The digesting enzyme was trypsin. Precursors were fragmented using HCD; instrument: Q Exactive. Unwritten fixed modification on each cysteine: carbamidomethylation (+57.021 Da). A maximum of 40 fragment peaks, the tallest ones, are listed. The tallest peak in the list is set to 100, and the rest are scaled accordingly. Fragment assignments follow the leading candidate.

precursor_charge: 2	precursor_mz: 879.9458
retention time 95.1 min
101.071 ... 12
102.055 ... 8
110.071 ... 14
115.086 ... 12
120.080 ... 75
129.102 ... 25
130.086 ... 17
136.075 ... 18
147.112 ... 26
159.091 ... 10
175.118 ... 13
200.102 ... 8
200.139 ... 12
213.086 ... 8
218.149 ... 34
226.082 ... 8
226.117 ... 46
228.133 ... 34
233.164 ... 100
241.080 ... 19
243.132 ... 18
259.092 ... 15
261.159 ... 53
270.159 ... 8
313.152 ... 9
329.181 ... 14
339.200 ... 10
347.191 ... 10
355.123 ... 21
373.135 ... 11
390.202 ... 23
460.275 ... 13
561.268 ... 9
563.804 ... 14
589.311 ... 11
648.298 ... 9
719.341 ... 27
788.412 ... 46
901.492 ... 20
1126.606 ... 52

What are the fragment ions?
147.112: y1 +K
218.149: y2 +A
347.191: y3 +E
460.275: y4 +I
788.412: y7 +AQE
901.492: y8 +I
1126.606: y10 +PQ
563.804: y10(2+)
261.159: b2 +FL
390.202: b3 +E
129.102: y1-H2O
130.086: y1-NH3
200.139: y2-H2O
329.181: y3-H2O
233.164: a2
200.102: internal AQ
226.117: internal PQ
241.080: internal EE-H2O
243.132: internal LE
259.092: internal EE
339.200: internal PQI
355.123: internal EEN-H2O
373.135: internal EEN
101.071: Imm-Q
102.055: Imm-E
120.080: Imm-F

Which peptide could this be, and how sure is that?
FLEENPQIAQEIEAK - very strong, 99%

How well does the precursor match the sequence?
The m/z should be 879.9491 in theory, so the error is -3.7 ppm.

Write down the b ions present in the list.
b2 and b3.

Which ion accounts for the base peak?
The peak at m/z 233.164 is the ion a2, which here means the first 2 residues (FL), charge 1+, minus CO.